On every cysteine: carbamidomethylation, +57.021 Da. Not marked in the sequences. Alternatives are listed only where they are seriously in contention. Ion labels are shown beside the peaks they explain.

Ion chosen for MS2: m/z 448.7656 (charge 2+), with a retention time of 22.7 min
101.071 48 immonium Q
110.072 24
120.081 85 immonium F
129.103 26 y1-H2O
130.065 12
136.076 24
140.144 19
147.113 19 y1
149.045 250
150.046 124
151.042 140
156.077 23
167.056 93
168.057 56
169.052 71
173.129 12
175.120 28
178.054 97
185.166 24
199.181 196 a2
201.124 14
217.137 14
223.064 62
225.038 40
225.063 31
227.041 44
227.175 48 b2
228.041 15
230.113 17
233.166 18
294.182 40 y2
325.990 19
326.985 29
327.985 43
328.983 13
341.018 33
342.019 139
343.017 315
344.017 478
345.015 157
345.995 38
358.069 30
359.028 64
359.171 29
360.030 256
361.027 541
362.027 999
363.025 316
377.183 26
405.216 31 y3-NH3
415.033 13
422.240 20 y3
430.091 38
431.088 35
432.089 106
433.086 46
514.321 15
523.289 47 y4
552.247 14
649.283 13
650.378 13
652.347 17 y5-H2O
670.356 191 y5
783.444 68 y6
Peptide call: ILFTQFK
How sure: highly likely, 90%
Modified residues: none | Theoretical neutral mass: 895.5167 Da | Bond coverage: 6 of 6 | Taxon: Homo sapiens

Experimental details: The sample under study is from Homo sapiens. Sample conditions: strain: HEK293; material: cells; genotype: BAG3-FLAG + CaMKIIβ(D-S)-Myc overexpression; extract: anti-FLAG immunoprecipitate, BAG3 gel band, trypsin digest. Cleaved with trypsin. Data were collected with HCD fragmentation on Q Exactive.